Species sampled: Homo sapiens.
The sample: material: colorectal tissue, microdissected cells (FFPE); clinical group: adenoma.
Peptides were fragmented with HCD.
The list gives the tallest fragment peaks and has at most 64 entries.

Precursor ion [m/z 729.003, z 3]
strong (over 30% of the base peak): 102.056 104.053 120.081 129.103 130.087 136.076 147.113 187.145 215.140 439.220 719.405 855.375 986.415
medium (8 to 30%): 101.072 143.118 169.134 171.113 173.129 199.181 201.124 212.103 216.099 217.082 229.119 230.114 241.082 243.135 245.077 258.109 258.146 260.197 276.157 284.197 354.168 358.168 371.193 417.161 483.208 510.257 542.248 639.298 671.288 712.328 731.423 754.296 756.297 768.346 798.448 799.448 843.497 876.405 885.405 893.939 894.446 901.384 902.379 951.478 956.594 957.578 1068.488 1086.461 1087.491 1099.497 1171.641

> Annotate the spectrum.
147.113	y1 +K
276.157	y2 +E
439.220	y3 +Y
510.257	y4 +A
639.298	y5 +E
768.346	y6 +E
855.375	y7 +S
986.415	y8 +M
1099.497	y9 +L
215.140	b2 +TL
129.103	y1-H2O
130.087	y1-NH3
258.146	y2-H2O
1068.488	b10-H2O
187.145	a2
173.129	int(LS-CO)
201.124	int(LS)
212.103	int(NP)
217.082	int(SE)
229.119	int(LD)
243.135	int(EL)
245.077	int(DE)
417.161	int(SEEA)
542.248	int(PSELD)
671.288	int(PSELDE)
102.056	imm E
104.053	imm M
136.076	imm Y

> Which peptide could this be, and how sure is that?
TLSNPSELDELMSEEAYEK
Conf.: secure

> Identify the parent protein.
Glycine cleavage system H protein, mitochondrial (GCSH, P23434), residues 148 to 166.

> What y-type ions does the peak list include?
y1, y2, y3, y4, y5, y6, y7, y8 and y9.

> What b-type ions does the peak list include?
b2.

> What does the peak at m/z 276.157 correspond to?
m/z 276.157 is labelled y2, which refers to the last 2 residues (EK), charge 1+.